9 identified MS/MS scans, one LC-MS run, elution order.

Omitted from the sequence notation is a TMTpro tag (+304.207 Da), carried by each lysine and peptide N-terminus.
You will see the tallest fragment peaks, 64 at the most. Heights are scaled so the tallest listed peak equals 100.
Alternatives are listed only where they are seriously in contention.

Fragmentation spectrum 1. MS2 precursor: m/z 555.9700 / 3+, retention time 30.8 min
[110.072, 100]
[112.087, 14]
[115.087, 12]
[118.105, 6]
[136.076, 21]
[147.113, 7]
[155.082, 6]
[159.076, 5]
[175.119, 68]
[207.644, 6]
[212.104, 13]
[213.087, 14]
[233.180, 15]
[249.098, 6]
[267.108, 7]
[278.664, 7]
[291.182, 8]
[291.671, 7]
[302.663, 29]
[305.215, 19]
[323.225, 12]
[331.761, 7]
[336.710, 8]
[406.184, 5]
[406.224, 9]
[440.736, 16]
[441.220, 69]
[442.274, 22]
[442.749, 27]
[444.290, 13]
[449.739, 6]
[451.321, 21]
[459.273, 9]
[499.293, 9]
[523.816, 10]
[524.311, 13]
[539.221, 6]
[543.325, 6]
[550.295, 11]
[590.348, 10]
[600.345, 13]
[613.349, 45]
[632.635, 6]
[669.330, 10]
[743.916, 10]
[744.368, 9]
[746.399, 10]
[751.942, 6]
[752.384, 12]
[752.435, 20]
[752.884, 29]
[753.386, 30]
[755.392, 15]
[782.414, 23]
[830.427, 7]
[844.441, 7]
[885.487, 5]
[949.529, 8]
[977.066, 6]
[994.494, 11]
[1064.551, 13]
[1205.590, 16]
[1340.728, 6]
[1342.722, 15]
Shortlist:
* RPNPDILDHER - 90%
Formula: C65[13C]7H117N21[15N]2O22
Protein: Serine/arginine repetitive matrix protein 2 (Srrm2, Q8BTI8)
Labelled peaks:
y1: 175.119
y3: 441.220
y5: 669.330
y6: 782.414
y8: 994.494
y10: 1205.590
b3 2+: 336.710
b5 2+: 442.749
b6 2+: 499.293
b8 2+: 613.349
b10 2+: 746.399
y4-NH3: 539.221
b4-NH3: 752.435
precursor-NH3 3+: 550.295
int PN: 212.104
int PD: 213.087
int HE-H2O: 249.098
int HE: 267.108
imm H: 110.072
imm R-NH3: 112.087
tag ion: 305.215

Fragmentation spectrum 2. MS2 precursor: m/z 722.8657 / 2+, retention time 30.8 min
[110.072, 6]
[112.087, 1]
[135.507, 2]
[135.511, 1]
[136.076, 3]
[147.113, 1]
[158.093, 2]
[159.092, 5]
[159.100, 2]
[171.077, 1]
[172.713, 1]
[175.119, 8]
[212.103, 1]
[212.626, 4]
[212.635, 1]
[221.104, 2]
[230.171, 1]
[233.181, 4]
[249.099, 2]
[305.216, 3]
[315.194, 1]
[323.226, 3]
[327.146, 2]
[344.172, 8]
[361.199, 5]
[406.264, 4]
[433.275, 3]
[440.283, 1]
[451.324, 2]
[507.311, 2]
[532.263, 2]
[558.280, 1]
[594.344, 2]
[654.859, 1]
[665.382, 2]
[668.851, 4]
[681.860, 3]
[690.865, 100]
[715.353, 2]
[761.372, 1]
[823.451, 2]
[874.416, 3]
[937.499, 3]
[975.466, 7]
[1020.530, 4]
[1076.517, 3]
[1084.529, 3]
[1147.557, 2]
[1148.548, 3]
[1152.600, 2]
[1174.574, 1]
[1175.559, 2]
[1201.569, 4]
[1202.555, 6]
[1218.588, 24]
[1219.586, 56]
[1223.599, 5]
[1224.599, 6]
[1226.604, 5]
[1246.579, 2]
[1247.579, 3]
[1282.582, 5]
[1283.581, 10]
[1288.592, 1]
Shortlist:
* TTSAGTGGM[Oxidation]WR - 90%
Formula: C54[13C]7H98N16[15N]2O20S
Labelled peaks:
y1: 175.119
y2: 361.199
b1: 406.264
b2: 507.311
b3: 594.344
b4: 665.382
b6: 823.451
b8: 937.499
b9: 1084.529
y1-NH3: 158.093
y2-NH3: 344.172
y5-CH4SO: 558.280
y9-CH4SO: 874.416
y10-CH4SO: 975.466
b9-CH4SO: 1020.530
precursor-CH4SO 2+: 690.865
imm R-NH3: 112.087
imm W: 159.092
tag ion: 305.216

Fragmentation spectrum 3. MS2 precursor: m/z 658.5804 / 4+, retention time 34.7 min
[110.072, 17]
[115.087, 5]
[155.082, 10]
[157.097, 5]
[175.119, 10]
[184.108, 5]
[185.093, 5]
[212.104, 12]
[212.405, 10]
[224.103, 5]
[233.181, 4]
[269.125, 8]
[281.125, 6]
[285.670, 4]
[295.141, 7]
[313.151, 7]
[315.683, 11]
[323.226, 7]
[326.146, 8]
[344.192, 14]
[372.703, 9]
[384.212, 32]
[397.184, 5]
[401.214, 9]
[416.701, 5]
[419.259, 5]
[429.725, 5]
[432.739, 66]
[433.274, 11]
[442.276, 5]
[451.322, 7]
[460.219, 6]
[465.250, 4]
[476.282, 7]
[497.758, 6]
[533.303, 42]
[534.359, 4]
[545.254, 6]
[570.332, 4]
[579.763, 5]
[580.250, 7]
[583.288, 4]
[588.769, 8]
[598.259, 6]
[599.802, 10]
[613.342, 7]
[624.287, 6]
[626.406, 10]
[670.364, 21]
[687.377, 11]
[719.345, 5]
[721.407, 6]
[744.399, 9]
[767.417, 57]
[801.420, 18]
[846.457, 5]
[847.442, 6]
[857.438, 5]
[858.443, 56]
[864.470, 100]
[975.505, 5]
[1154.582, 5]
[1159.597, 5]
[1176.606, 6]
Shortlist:
* GGGGPGGGGPGGGGASGGPSQPPGGGGPGIR - 90%
Formula: C102[13C]7H172N36[15N]2O38
Protein: Far upstream element-binding protein 2 (Khsrp, Q3U0V1)
Labelled peaks:
y1: 175.119
y4: 442.276
y7: 613.342
y8: 670.364
y9: 767.417
y9 2+: 384.212
y10: 864.470
y10 2+: 432.739
y13: 1176.606
b2: 419.259
b3: 476.282
b4: 533.303
b6: 687.377
b7: 744.399
b8: 801.420
b9: 858.443
y10-NH3: 847.442
y11-NH3: 975.505
y13-NH3: 1159.597
int GP: 155.082
int PS-CO: 157.097
int PS: 185.093
int GGP: 212.104
int GGGP: 269.125
int PSQ-H2O: 295.141
int PSQ: 313.151
int PGGGG: 326.146
int PGGGGA: 397.184

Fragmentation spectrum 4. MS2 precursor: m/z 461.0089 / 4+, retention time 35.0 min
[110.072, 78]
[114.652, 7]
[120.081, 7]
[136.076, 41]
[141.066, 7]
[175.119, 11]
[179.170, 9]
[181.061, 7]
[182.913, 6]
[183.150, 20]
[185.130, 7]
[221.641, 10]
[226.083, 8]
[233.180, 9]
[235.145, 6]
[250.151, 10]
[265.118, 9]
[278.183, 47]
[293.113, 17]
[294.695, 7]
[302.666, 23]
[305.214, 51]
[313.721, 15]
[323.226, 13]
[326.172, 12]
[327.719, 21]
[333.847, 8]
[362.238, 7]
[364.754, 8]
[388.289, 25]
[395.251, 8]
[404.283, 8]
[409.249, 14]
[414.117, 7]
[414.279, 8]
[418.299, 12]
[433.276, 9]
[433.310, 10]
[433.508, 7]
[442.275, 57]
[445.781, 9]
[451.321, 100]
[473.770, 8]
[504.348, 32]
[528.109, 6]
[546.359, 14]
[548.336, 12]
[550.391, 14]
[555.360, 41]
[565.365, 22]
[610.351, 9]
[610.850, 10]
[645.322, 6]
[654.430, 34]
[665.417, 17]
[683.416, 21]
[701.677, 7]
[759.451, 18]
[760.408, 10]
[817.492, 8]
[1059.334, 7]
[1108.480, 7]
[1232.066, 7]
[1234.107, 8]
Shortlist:
* HLVYESDQNK - 99%
Formula: C69[13C]14H131N17[15N]4O25
Protein: Calumenin (Calu, O35887)
Labelled peaks:
y1: 451.321
y2: 565.365
b1: 442.275
b1 2+: 221.641
b2: 555.360
b2 2+: 278.183
b3: 654.430
b3 2+: 327.719
b4: 817.492
b4 2+: 409.249
b5 2+: 473.770
y1-H2O: 433.310
y2-NH3: 548.336
a1: 414.279
int YE-CO: 265.118
int YE: 293.113
imm H: 110.072
imm Y: 136.076
tag ion: 305.214

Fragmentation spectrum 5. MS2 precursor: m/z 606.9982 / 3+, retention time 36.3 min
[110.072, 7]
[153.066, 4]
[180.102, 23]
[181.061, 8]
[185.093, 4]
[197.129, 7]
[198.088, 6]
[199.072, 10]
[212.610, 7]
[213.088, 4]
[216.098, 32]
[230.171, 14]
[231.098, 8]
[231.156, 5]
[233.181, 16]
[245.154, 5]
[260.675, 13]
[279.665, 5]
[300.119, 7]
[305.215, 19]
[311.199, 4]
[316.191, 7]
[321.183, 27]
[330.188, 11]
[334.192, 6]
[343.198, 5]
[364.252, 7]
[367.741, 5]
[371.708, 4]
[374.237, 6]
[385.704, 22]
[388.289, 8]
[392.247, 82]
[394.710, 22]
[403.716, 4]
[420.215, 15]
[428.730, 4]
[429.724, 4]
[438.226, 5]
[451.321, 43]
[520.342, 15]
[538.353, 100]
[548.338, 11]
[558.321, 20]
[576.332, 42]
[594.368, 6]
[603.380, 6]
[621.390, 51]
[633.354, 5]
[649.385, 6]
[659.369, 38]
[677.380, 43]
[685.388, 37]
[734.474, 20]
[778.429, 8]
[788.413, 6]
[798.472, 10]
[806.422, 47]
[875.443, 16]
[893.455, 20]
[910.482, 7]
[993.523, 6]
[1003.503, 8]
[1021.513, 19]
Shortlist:
* SPSTESQLM[Oxidation]SK - 99%
Formula: C64[13C]14H133N15[15N]4O27S
Protein: Beta-adducin (Add2, Q9QYB8)
Labelled peaks:
y1: 451.321
y2: 538.353
y3: 685.388
y3 2+: 343.198
y4: 798.472
b1: 392.247
b3: 576.332
b4: 677.380
b5: 806.422
b6: 893.455
b7: 1021.513
y2-H2O: 520.342
y2-H2O 2+: 260.675
y3-CH4SO: 621.390
y3-CH4SO 2+: 311.199
y3-H2O 2+: 334.192
y4-CH4SO: 734.474
b3-H2O: 558.321
b4-H2O: 659.369
b5-H2O: 788.413
b6-H2O: 875.443
b7-H2O: 1003.503
a1: 364.252
a3: 548.338
a4: 649.385
a5: 778.429
a7: 993.523
int PS: 185.093
int SQ-H2O: 198.088
int TE-H2O: 213.088
int SQ: 216.098
int TE: 231.098
tag ion: 305.215

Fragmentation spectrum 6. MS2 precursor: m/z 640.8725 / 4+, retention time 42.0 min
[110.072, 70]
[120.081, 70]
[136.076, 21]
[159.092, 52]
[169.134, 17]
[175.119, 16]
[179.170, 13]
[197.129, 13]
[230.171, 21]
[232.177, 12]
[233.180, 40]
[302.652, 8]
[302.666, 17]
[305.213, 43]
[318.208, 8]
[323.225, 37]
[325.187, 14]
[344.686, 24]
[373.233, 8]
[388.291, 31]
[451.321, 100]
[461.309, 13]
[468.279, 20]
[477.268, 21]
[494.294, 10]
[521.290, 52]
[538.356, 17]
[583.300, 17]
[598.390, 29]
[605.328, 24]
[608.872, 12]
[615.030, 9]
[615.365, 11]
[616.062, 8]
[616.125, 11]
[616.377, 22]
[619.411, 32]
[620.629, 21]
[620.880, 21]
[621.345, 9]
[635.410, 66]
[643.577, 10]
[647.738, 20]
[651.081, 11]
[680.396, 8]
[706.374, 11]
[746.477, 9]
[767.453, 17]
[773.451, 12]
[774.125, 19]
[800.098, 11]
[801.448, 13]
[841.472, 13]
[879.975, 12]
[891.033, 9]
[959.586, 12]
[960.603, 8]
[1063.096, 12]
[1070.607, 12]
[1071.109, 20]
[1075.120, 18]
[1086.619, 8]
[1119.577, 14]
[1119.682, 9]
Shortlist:
* GDQTQSTFKPVQPSK - 99%
Formula: C95[13C]21H189N23[15N]6O34
Protein: E3 ubiquitin/ISG15 ligase TRIM25 (Trim25, Q61510)
Labelled peaks:
y1: 451.321
y2: 538.356
y3: 635.410
y3 2+: 318.208
y6: 959.586
b2: 477.268
b3: 605.328
b4: 706.374
b9 2+: 801.448
y4-H2O 2+: 373.233
int PVQ: 325.187
imm F: 120.081

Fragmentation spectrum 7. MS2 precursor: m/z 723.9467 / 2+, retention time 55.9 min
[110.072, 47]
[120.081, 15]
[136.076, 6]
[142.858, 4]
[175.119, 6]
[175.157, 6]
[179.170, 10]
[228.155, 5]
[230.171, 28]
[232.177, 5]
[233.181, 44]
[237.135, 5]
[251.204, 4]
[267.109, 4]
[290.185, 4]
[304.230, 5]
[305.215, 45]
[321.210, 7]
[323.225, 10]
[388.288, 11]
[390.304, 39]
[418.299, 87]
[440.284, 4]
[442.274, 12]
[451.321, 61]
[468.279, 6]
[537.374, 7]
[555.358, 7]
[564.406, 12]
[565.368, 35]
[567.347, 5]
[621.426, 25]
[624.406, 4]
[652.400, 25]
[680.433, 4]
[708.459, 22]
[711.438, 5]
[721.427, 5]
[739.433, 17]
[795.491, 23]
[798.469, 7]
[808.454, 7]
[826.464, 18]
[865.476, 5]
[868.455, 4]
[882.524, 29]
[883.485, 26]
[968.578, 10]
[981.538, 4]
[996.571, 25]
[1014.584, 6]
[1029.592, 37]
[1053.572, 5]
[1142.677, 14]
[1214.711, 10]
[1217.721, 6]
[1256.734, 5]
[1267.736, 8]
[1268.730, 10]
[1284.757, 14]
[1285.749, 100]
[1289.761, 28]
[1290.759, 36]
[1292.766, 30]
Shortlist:
* LFSSSGLK - 99%
Formula: C54[13C]14H113N11[15N]4O18
Protein: A-kinase anchor protein 12 (Akap12, Q9WTQ5)
Labelled peaks:
y1: 451.321
y2: 564.406
y3: 621.426
y4: 708.459
y5: 795.491
y6: 882.524
y7: 1029.592
b1: 418.299
b2: 565.368
b3: 652.400
b4: 739.433
b5: 826.464
b6: 883.485
b7: 996.571
b4-H2O: 721.427
b5-H2O: 808.454
b6-H2O: 865.476
a1: 390.304
a2: 537.374
a3: 624.406
a4: 711.438
a5: 798.469
a7: 968.578
imm F: 120.081
tag ion: 305.215

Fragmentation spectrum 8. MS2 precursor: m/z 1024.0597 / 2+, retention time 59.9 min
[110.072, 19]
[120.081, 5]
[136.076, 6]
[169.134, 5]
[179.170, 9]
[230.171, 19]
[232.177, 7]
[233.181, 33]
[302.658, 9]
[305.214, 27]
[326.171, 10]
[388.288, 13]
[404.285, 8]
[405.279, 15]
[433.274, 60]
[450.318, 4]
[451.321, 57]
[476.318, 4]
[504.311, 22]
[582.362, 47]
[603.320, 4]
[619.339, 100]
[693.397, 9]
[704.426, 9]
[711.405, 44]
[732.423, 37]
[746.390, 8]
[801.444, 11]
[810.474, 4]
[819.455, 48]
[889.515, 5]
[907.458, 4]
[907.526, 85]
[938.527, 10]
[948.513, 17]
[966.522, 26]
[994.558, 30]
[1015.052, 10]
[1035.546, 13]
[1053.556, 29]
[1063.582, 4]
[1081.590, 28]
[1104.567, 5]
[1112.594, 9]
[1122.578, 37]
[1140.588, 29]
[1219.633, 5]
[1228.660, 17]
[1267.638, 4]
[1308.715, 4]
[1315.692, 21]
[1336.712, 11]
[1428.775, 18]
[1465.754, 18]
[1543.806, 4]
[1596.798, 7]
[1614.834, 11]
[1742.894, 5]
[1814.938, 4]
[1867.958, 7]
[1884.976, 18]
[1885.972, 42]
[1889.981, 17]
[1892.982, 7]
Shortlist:
* QADLSFSSPVEMK - 99%
Formula: C78[13C]14H149N17[15N]4O28S
Protein: Heterogeneous nuclear ribonucleoproteins C1/C2 (Hnrnpc, Q9Z204)
Labelled peaks:
y1: 451.321
y2: 582.362
y3: 711.405
y4: 810.474
y5: 907.526
y6: 994.558
y7: 1081.590
y8: 1228.660
y9: 1315.692
y10: 1428.775
y11: 1543.806
y12: 1614.834
b1: 433.274
b2: 504.311
b3: 619.339
b4: 732.423
b5: 819.455
b6: 966.522
b7: 1053.556
b8: 1140.588
b10: 1336.712
b11: 1465.754
b12: 1596.798
y3-H2O: 693.397
y5-H2O: 889.515
y7-H2O: 1063.582
b5-H2O: 801.444
b6-H2O: 948.513
b7-H2O: 1035.546
b8-H2O: 1122.578
b9-H2O: 1219.633
a1: 405.279
a2: 476.318
a4: 704.426
a6: 938.527
a8: 1112.594
a10: 1308.715
precursor-H2O 2+: 1015.052
int PVE: 326.171
imm F: 120.081
tag ion: 305.214

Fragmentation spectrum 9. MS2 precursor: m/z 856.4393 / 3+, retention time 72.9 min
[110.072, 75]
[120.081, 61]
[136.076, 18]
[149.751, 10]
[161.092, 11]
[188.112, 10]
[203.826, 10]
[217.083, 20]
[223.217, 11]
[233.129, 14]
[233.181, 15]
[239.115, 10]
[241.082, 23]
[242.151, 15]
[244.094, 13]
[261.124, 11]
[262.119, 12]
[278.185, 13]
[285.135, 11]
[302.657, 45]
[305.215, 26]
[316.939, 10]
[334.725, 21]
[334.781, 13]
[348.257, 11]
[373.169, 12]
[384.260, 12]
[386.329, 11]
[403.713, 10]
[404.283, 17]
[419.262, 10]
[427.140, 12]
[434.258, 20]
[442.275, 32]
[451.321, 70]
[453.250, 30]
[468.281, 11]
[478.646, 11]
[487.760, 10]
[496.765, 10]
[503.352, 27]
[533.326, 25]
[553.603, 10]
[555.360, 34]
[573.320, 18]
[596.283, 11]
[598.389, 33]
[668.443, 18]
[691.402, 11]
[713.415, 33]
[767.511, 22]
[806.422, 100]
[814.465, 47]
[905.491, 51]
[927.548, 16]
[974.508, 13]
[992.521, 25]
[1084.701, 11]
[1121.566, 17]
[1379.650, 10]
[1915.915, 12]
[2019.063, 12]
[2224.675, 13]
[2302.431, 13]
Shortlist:
* EVSADVSEEENFLTDFK - 99%
Formula: C101[13C]14H177N21[15N]4O40
Protein: Receptor-type tyrosine-protein phosphatase zeta (Ptprz1, B9EKR1)
Labelled peaks:
y1: 451.321
y2: 598.389
y3: 713.415
y4: 814.465
y5: 927.548
b1: 434.258
b2: 533.326
b4: 691.402
b5: 806.422
b6: 905.491
b7: 992.521
b8: 1121.566
b10: 1379.650
b7-H2O: 974.508
imm F: 120.081
tag ion: 305.215

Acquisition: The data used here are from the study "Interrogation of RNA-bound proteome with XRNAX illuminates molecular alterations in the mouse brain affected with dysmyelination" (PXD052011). Organism: Mus musculus. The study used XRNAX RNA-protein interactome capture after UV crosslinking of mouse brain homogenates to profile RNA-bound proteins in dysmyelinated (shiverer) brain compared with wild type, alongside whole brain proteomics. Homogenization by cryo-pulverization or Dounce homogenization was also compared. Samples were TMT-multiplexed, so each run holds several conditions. The sample: material: whole brain. The protein sample was treated with trypsin for digestion. Note that the data were acquired on Q Exactive HF-X with HCD fragmentation.